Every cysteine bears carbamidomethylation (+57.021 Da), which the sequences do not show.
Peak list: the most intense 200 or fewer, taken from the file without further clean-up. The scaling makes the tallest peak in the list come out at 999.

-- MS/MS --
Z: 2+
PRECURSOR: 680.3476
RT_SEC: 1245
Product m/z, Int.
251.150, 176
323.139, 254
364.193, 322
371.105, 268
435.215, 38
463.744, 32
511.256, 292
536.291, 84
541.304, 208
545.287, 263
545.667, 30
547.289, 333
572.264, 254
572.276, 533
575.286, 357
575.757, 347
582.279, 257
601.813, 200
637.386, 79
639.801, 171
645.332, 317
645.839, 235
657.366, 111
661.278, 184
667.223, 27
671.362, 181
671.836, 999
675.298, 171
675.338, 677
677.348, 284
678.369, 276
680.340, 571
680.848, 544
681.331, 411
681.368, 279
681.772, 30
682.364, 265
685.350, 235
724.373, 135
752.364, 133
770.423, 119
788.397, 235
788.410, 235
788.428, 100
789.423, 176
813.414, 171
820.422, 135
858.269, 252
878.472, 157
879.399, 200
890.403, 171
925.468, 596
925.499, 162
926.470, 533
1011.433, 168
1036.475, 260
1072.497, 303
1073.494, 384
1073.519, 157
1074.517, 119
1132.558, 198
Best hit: ASYIHLQGSDLR
Est. probability: 0.80
Close rivals: none found
Peak identities: b4 = 435.215 | y5 = 547.289 | b5 = 572.276 | a6 = 657.366 | precursor-H2O++ = 671.362 | precursor-NH3++ = 671.836 | y6 = 675.338 | b6 = 685.350 | y7-H2O = 770.423 | y7 = 788.428 | b7 = 813.414 | y8 = 925.499 | b10 = 1072.497 | b10 13C = 1073.494

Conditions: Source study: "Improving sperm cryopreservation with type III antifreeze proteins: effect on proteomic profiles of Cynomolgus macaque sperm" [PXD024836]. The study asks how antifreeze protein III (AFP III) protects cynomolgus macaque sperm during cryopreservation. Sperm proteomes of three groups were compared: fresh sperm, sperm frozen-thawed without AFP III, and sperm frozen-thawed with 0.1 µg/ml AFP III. Conditions of this sample: organism: Macaca fascicularis; material: sperm. The proteins were cleaved with trypsin. Instrument used: timsTOF Pro.